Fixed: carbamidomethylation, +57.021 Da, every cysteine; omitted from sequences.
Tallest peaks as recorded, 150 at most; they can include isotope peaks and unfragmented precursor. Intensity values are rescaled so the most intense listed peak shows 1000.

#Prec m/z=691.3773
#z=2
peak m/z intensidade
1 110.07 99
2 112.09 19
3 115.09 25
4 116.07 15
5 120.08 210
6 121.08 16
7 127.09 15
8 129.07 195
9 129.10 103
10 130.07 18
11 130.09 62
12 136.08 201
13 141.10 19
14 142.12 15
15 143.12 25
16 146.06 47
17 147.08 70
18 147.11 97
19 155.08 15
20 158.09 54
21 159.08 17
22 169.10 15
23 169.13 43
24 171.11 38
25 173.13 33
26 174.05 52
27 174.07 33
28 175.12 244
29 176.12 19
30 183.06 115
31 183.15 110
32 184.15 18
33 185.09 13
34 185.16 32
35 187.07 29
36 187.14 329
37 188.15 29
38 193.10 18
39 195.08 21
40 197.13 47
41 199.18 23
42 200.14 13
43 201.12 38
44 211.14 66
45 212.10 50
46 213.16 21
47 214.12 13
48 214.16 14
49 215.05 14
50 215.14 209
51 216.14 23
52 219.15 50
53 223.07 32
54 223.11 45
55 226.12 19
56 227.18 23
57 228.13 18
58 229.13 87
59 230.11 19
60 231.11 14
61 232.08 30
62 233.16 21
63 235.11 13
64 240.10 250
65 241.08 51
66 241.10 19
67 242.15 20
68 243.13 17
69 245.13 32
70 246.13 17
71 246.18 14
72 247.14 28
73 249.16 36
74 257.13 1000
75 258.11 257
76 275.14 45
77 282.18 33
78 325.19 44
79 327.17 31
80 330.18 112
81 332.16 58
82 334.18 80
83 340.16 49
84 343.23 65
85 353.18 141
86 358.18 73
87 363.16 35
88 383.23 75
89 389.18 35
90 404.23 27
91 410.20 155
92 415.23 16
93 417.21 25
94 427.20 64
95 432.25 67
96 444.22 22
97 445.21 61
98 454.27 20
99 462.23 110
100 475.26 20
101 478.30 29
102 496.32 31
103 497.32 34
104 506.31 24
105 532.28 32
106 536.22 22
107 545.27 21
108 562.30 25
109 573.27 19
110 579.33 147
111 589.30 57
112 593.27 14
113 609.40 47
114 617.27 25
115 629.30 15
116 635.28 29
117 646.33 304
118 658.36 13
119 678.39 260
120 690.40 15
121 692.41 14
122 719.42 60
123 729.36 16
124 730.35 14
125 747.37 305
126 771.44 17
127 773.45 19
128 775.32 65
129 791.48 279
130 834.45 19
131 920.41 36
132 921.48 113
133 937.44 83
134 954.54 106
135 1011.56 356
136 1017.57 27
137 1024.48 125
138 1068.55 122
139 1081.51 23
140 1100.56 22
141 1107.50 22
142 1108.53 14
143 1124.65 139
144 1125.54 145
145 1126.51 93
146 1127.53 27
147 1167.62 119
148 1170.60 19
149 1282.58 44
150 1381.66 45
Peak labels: 175.12 = y1 +R; 432.25 = y4 +SGL; 579.33 = y5 +F; 678.39 = y6 +V; 791.48 = y7 +I; 954.54 = y8 +Y; 1011.56 = y9 +G; 1124.65 = y10 +L; 258.11 = b2 +EQ; 158.09 = y1-NH3; 415.23 = y4-NH3; 562.30 = y5-NH3; 240.10 = b2-H2O; 241.08 = b2-NH3; 353.18 = b3-H2O; 410.20 = b4-H2O; 573.27 = b5-H2O; 230.11 = a2; 334.18 = int(LGY); 462.23 = int(QLGY); 112.09 = Imm-R-NH3; 120.08 = Imm-F; 136.08 = Imm-Y; 121.08 = Imm-F isotope; 176.12 = y1 isotope; 241.10 = b2-H2O isotope
ID: EQLGYIVFSGLR (99%)
Modified residues: none
Molecular formula: C64H100N16O18
Precursor error: -0.1 ppm
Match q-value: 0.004
Neutral mass: 1380.740 Da
Order taken from the database: E1-Q2, S9-L11

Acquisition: Species listed for the study: Spodoptera frugiperda and Trichoplusia ni. The sample: strain: Sf21; material: cells; extract: tryptic peptides, high pH reversed-phase prefractionated; method: MaxQuant Andromeda peak list, HCD FTMS. Cleaved with trypsin. Peaks come from MaxQuant's processed lists, in which most multiply charged fragments are given as 1+.